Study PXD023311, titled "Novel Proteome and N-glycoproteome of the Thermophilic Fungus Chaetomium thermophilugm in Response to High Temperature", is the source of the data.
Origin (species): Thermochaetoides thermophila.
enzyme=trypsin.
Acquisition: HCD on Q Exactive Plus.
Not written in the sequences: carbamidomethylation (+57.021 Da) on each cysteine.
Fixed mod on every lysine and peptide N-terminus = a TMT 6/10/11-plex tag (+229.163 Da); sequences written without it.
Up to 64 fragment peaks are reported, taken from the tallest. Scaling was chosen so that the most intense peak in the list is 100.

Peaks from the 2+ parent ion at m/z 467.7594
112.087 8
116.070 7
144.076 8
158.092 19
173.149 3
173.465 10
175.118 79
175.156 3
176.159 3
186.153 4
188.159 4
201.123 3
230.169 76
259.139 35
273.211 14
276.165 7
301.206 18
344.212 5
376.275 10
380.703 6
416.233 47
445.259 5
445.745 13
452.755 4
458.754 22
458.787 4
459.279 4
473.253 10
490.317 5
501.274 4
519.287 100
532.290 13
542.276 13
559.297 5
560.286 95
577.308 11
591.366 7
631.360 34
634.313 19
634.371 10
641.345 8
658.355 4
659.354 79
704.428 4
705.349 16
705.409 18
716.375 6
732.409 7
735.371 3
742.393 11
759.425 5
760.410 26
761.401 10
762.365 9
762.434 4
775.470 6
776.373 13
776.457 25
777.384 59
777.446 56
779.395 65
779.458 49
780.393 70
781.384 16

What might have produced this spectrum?
  ADGSVTR [almost certain]

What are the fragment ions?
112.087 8 immonium R-NH3
116.070 7 unassigned
144.076 8 unassigned
158.092 19 y1-NH3
173.149 3 unassigned
173.465 10 unassigned
175.118 79 y1
175.156 3 unassigned
176.159 3 unassigned
186.153 4 unassigned
188.159 4 unassigned
201.123 3 internal-VT
230.169 76 intact tag
259.139 35 y2-NH3
273.211 14 a1
276.165 7 y2
301.206 18 b1
344.212 5 unassigned
376.275 10 unassigned
380.703 6 unassigned
416.233 47 b2
445.259 5 a3
445.745 13 unassigned
452.755 4 unassigned
458.754 22 precursor-H2O++
458.787 4 unassigned
459.279 4 unassigned
473.253 10 b3
490.317 5 unassigned
501.274 4 y5-H2O
519.287 100 y5
532.290 13 a4
542.276 13 b4-H2O
559.297 5 unassigned
560.286 95 b4
577.308 11 unassigned
591.366 7 unassigned
631.360 34 a5
634.313 19 y6
634.371 10 unassigned
641.345 8 b5-H2O
658.355 4 unassigned
659.354 79 b5
704.428 4 unassigned
705.349 16 unassigned
705.409 18 unassigned
716.375 6 unassigned
732.409 7 unassigned
735.371 3 unassigned
742.393 11 b6-H2O
759.425 5 unassigned
760.410 26 unassigned
761.401 10 unassigned
762.365 9 unassigned
762.434 4 unassigned
775.470 6 unassigned
776.373 13 unassigned
776.457 25 unassigned
777.384 59 unassigned
777.446 56 unassigned
779.395 65 unassigned
779.458 49 unassigned
780.393 70 unassigned
781.384 16 unassigned

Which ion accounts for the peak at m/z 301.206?
Identity of m/z 301.206: b1 - the first residue (A), charge 1+.

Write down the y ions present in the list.
y1, y2, y5 and y6.

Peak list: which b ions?
b1, b2, b3, b4 and b5.

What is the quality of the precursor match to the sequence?
Theory gives m/z 467.7614; the error is then -4.3 ppm.